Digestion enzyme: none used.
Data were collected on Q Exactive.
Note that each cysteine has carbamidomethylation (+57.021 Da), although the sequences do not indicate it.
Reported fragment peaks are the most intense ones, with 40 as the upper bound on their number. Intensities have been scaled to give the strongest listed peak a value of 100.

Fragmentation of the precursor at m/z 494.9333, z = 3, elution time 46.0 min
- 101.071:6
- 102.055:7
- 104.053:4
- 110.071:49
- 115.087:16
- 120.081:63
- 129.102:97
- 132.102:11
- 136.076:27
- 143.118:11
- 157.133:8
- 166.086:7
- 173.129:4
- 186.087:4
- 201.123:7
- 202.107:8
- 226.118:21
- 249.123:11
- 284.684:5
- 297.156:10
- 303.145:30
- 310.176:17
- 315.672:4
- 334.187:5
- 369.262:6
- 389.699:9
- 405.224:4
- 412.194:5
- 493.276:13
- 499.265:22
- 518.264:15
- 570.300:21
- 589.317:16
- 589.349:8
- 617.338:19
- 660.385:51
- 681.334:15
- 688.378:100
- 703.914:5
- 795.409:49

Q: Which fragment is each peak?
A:
* 166.086 = y1
* 303.145 = y2
* 499.265 = y4
* 570.300 = y5
* 795.409 = y7
* 518.264 = b4
* 617.338 = b5
* 688.378 = b6
* 681.334 = y6-NH3
* 389.699 = y7-NH3 2+
* 660.385 = a6
* 226.118 = PQ internal
* 297.156 = APQ internal
* 334.187 = PVH internal
* 405.224 = APVH internal
* 493.276 = PQAPV internal
* 101.071 = Q immonium
* 110.071 = H immonium
* 120.081 = F immonium

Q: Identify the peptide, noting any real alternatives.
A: VFRDVAPQAPVHF (prob. 99%)

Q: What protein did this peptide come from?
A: Adenosine 5'-monophosphoramidase HINT2 (Hint2, Q9D0S9), residues 77 to 89.

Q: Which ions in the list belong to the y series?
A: y1, y2, y4, y5 and y7.

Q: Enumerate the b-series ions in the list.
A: b4, b5 and b6.